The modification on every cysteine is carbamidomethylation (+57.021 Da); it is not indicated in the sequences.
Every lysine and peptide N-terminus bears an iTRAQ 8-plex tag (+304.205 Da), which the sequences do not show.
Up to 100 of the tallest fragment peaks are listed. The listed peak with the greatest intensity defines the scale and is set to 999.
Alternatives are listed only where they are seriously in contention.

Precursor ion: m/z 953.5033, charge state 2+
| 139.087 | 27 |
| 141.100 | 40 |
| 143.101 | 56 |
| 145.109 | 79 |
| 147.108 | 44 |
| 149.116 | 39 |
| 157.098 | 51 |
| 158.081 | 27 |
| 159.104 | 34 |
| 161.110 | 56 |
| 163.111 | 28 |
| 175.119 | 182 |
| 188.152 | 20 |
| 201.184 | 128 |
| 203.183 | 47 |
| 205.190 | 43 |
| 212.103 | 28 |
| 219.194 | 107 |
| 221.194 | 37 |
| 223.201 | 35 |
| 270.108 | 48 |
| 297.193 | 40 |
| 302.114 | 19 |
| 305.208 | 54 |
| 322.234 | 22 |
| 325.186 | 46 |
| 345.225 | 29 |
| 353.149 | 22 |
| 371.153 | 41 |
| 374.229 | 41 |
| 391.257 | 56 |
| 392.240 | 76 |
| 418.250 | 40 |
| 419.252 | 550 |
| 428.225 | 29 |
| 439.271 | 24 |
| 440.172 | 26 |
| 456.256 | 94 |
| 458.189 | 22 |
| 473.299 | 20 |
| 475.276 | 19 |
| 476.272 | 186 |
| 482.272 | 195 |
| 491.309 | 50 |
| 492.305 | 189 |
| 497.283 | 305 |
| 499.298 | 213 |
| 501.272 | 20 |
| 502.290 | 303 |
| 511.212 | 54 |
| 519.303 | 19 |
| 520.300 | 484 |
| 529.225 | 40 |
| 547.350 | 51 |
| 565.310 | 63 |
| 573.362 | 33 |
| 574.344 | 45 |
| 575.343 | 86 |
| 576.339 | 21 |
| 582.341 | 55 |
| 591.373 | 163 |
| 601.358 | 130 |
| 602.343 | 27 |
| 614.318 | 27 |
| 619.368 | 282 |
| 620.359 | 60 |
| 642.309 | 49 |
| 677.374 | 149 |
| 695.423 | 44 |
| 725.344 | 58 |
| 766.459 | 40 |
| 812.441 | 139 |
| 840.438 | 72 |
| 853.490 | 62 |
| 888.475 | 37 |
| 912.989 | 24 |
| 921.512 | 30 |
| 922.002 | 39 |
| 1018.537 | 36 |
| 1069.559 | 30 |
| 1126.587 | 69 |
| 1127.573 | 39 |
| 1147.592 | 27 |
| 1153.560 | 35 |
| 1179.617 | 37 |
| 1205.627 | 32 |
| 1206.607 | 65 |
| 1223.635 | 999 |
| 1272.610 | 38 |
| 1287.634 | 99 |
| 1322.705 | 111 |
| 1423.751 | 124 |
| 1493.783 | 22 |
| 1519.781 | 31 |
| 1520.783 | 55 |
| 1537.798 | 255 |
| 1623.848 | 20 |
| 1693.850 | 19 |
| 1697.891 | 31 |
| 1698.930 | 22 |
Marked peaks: 175.119 -> y1; 212.103 -> internal PGG; 270.108 -> internal PGD; 302.114 -> internal M[Oxidation]PG; 325.186 -> internal PGGI; 345.225 -> y3; 371.153 -> internal PGDT; 391.257 -> a1; 419.252 -> b1; 458.189 -> internal PGDTS; 482.272 -> y5-NH3; 492.305 -> a2; 499.298 -> y5; 502.290 -> b2-H2O; 520.300 -> b2; 529.225 -> internal PGDTSA; 591.373 -> a3; 601.358 -> b3-H2O; 602.343 -> b3-NH3; 619.368 -> b3; 695.423 -> y7-CH4SO; 766.459 -> y8-CH4SO; 853.490 -> y9-CH4SO; 888.475 -> b6; 1018.537 -> y10; 1069.559 -> y11-CH4SO; 1126.587 -> y12-CH4SO; 1147.592 -> b9; 1223.635 -> y13-CH4SO; 1287.634 -> y13; 1322.705 -> y14-CH4SO; 1423.751 -> y15-CH4SO
Hits:
1. NTVPGDTSALM[Oxidation]PGGIR - 99%
Modified residues: oxidation on M11; Theoretical neutral mass: 1904.9933 Da; Precursor mass error: -0.6 ppm; Cleavages seen: 8 of 15; Source protein: Serine hydroxymethyltransferase (PTTT1_LOCUS3759, A0A8J9SY72); Protein's organism: Phaeodactylum tricornutum; Observed mass: 1904.992 Da

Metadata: The sample comes from Phaeodactylum tricornutum. Recorded for this sample: material: cells. Digest: trypsin. Source instrument: LTQ Orbitrap Velos.